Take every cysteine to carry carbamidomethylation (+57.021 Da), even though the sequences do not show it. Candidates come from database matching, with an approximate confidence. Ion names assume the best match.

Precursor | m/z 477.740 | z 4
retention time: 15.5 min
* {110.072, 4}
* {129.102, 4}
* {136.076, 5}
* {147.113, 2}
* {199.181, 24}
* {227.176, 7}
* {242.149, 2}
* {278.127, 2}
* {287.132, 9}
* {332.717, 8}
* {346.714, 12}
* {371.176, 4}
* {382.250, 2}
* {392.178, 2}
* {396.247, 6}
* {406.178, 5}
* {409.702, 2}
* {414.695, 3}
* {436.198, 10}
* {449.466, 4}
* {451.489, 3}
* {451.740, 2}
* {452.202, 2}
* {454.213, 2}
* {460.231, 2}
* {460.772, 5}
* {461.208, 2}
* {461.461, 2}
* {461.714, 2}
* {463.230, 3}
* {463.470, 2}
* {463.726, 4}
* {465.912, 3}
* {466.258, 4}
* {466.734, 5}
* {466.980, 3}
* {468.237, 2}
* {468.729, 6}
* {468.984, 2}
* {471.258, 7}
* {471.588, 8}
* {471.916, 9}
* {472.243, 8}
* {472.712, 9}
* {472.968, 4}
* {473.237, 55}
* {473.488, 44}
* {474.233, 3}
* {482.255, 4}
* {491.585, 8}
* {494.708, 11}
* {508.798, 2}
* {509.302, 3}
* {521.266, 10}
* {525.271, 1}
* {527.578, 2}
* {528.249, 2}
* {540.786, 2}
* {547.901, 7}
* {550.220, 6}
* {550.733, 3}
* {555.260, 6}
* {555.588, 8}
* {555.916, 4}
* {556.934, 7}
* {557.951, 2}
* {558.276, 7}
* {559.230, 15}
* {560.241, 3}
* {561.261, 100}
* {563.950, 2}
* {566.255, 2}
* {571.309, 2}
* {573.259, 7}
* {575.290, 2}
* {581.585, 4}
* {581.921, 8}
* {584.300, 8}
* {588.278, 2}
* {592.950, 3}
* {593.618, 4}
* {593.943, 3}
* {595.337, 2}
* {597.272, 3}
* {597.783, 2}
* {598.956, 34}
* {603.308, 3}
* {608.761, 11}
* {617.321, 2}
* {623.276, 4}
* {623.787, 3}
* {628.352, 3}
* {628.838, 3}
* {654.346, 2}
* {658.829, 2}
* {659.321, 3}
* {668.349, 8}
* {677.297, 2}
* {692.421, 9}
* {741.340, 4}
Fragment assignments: y3 (436.20), y4 (573.26), y4^2 (287.13), y6 (741.34), y6^2 (371.18), y7^2 (414.70), y8^2 (494.71), y9^2 (559.23), y10^2 (608.76), y10^3 (406.18), y11^2 (677.30), y13^3 (527.58), y14^3 (561.26), y15^3 (598.96), y15^4 (449.47), b2 (227.18), b6 (692.42), b6^2 (346.71), b7^2 (396.25), b8^2 (460.77), b9^2 (540.79), b10^2 (584.30), b12^2 (668.35), b13^3 (491.59), b14^3 (525.27), y4-H2O^2 (278.13), y9-H2O^2 (550.22), b10-H2O^2 (575.29), a2 (199.18), precursor-H2O^4 (473.24), precursor-NH3^4 (473.49), imm(H) (110.07)
Leading candidate: LITRAHVECSPAHTCR, 99%
Chemical formula: C78H130N28O24S2; Intensity explained: 62%; Bonds covered: 12 of 15; Stretches of unproven order: R4-A5, P11-A12, C15-R16

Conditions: Conditions of this sample: run type: standard. The peptide ions were fragmented by HCD. Material: synthetic peptides.